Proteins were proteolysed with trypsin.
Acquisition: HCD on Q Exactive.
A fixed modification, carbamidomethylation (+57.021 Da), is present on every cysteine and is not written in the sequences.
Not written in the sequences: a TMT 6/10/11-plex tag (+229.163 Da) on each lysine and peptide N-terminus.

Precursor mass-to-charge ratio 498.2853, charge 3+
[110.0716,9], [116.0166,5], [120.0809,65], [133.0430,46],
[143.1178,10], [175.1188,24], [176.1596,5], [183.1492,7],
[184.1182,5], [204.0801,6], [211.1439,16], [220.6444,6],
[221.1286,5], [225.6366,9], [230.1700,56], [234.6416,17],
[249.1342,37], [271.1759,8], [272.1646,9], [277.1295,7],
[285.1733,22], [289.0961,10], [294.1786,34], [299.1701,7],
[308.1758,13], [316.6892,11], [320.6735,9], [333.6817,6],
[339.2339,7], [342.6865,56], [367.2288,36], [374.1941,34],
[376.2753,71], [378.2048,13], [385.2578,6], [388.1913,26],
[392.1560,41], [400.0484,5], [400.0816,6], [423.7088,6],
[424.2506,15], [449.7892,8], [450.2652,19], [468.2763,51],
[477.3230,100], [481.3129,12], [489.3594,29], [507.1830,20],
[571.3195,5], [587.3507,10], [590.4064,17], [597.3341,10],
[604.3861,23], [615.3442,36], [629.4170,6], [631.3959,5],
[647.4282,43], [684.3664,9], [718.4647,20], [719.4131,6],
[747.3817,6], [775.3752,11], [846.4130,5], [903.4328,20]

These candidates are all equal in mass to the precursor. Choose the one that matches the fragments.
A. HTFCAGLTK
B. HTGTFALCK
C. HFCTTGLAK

Best fit: A

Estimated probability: 99%
Fragment ions: 376.2753 -> y1 | 477.3230 -> y2 | 590.4064 -> y3 | 647.4282 -> y4 | 718.4647 -> y5 | 367.2288 -> b1 | 184.1182 -> b1++ | 468.2763 -> b2 | 234.6416 -> b2++ | 615.3442 -> b3 | 308.1758 -> b3++ | 775.3752 -> b4 | 388.1913 -> b4++ | 846.4130 -> b5 | 423.7088 -> b5++ | 903.4328 -> b6 | 629.4170 -> y4-H2O | 450.2652 -> b2-H2O | 225.6366 -> b2-H2O++ | 597.3341 -> b3-H2O | 299.1701 -> b3-H2O++ | 339.2339 -> a1 | 587.3507 -> a3 | 747.3817 -> a4 | 289.0961 -> int. CAG | 110.0716 -> Imm-H | 120.0809 -> Imm-F | 133.0430 -> Imm-C(cam) | 230.1700 -> tag ion